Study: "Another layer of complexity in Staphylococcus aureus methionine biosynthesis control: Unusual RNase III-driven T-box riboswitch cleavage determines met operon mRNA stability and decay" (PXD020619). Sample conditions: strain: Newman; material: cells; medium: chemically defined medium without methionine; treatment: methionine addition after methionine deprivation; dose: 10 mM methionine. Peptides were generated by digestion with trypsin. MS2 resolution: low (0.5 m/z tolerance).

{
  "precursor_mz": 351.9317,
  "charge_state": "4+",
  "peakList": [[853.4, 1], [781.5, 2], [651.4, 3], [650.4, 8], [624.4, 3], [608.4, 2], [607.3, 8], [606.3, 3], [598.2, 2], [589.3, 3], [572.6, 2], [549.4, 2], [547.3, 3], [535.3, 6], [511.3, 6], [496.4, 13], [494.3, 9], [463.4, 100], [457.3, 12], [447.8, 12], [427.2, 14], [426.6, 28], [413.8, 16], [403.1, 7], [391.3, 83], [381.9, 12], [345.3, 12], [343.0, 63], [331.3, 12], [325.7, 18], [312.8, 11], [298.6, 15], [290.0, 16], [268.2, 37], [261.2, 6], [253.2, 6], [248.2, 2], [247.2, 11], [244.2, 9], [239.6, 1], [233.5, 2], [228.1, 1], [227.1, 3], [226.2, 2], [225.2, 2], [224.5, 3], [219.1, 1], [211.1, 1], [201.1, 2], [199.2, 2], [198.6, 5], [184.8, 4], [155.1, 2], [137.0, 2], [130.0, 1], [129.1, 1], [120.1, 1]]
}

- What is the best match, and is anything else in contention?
  QREPLMDGPHPK (prob. 0.99)

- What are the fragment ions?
  244.2 (y2); 535.3 (y5); 650.4 (y6); 325.7 (y6 2+); 781.5 (y7); 391.3 (y7 2+); 261.2 (y7 3+); 447.8 (y8 2+); 496.4 (y9 2+); 331.3 (y9 3+); 511.3 (b4); 624.4 (b5); 312.8 (b5 2+); 227.1 (y2-NH3); 494.3 (b4-NH3); 606.3 (b5-H2O); 607.3 (b5-NH3); 268.2 (y5 2+ or b2-NH3); 426.6 (y11 3+ or b7-H2O 2+); 608.4 (b5-NH3 M+1); 651.4 (y6 M+1)

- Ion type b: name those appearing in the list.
  b4 and b5.

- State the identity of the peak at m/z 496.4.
  The peak at m/z 496.4 is y9 2+: the last 9 residues (PLMDGPHPK), charge 2+.

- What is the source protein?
  DUF2188 domain-containing protein (NWMN_2406, A0A0H3KIU5), residues 143 to 154.

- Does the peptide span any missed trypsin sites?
  Uncut after R2; total 1.